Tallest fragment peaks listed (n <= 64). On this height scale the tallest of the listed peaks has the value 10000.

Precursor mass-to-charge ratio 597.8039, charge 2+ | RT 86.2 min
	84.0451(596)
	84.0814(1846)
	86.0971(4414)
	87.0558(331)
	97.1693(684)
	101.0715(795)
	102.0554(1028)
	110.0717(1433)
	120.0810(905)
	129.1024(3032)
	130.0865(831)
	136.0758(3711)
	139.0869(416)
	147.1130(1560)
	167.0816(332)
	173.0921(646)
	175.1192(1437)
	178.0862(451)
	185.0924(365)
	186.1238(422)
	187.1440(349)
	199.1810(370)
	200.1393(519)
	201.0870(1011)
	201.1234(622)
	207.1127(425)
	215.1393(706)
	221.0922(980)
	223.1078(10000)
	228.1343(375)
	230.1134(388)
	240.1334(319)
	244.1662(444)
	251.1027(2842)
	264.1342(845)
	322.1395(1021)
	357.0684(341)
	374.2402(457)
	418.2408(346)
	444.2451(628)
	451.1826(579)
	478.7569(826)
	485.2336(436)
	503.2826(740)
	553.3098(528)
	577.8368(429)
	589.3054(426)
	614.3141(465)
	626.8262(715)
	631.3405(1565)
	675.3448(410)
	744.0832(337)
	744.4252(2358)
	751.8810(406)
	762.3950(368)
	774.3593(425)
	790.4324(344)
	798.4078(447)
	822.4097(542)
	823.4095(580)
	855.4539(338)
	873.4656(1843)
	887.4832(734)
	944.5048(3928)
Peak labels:
147.1130: y1+ +K
374.2402: y3+ +NI
503.2826: y4+ +E
631.3405: y5+ +Q
744.4252: y6+ +I
873.4656: y7+ +E
944.5048: y8+ +A
251.1027: b2+ +SY
322.1395: b3+ +A
451.1826: b4+ +E
129.1024: y1-H2O+
130.0865: y1-NH3+
614.3141: y5-NH3+
855.4539: y7-H2O+
223.1078: a2+
173.0921: int(AE-CO)
200.1393: int(NI-CO)
201.0870: int(AE)
228.1343: int(NI)
485.2336: int(IQEN)
84.0451: E-H2O immonium
84.0814: K-NH3 immonium
86.0971: L/I immonium
87.0558: N immonium
101.0715: Q immonium
102.0554: E immonium
136.0758: Y immonium
Candidates, best first: {"SYAEIQENIK": 0.99}
Modifications: none
Chemical formula: C52H83N13O19
Precursor error: +0.4 ppm
Bonds covered: 7 of 9
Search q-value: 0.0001
From protein: Midasin (Dmel\CG13185, A8DYB0)
Order not fixed by the main ion series: S1-Y2, N8-I9

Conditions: Organism: Drosophila melanogaster. Protein digestion was performed with trypsin. Spectra were recorded on Q Exactive Plus using HCD fragmentation.